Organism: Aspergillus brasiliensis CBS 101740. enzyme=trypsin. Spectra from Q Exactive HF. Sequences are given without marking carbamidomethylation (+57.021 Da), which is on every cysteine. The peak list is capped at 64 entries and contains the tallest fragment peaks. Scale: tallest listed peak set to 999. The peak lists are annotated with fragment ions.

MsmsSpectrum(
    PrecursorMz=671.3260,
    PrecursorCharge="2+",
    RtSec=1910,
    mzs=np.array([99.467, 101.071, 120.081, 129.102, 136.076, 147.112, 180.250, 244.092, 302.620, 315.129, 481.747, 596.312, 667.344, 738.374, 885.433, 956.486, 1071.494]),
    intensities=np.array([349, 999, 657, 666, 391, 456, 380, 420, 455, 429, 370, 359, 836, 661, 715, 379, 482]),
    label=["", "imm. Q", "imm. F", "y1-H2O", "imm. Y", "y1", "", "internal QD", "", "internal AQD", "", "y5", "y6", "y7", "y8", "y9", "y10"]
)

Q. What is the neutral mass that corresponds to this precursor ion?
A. By the relation M = (m/z − 1.00728) × 2, M is 1340.637 Da.

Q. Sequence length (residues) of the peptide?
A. Length: 13 residues.

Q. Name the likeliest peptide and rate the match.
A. AAQDAFAAASYQK
How sure: 99%

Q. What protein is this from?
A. acetyl-CoA C-acyltransferase (ASPBRDRAFT_153816, A0A1L9UH23), residues 194 to 206.

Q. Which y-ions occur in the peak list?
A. y1, y5, y6, y7, y8, y9 and y10.

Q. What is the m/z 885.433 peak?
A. m/z 885.433 corresponds to y8, i.e. the last 8 residues (FAAASYQK), charge 1+.